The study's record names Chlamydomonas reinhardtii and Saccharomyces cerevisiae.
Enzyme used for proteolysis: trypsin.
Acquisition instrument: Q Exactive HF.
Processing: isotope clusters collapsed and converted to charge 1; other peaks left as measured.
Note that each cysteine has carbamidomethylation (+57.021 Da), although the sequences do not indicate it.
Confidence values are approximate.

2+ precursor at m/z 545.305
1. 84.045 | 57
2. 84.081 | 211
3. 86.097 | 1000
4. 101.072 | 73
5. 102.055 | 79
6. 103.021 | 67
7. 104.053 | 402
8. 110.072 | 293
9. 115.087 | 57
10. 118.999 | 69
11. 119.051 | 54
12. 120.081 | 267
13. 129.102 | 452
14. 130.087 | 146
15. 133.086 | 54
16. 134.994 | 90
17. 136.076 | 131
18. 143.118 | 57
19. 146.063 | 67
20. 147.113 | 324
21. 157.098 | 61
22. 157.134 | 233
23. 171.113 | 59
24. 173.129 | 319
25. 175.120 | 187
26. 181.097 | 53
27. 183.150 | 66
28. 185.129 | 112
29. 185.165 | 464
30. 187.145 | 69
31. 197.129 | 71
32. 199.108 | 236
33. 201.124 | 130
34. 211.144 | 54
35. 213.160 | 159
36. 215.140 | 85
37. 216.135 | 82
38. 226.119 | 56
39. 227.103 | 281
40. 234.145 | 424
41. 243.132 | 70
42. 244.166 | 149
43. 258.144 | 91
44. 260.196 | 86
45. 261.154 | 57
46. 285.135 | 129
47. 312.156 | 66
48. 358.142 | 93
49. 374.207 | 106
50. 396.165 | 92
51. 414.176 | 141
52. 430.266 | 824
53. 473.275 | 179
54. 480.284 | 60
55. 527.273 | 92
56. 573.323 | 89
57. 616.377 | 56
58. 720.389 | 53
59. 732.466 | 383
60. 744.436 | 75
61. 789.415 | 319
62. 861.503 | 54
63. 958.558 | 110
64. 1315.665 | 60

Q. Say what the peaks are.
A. 147.113: y_1 +K | 260.196: y_2 +I | 732.466: y_6 | 861.503: y_7 +E | 958.558: y_8 +P | 358.142: b_3 +MPE | 129.102: y_1-H2O | 130.087: y_1-NH3 | 374.207: internal-PYL | 473.275: internal-PYLV | 84.045: imm(E-H2O) | 84.081: imm(K-NH3) | 86.097: imm(L/I) | 102.055: imm(E) | 104.053: imm(M) | 136.076: imm(Y)

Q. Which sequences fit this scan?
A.
#1 MPEPYLVIK	0.99

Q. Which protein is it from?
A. Inositol hexakisphosphate and diphosphoinositol-pentakisphosphate kinase (VIP1, Q06685, Saccharomyces cerevisiae), residues 755 to 763.

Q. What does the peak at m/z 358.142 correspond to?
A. The signal at m/z 358.142 is annotated b_3: the first 3 residues (MPE), charge 1+.

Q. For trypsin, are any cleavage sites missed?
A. None were missed.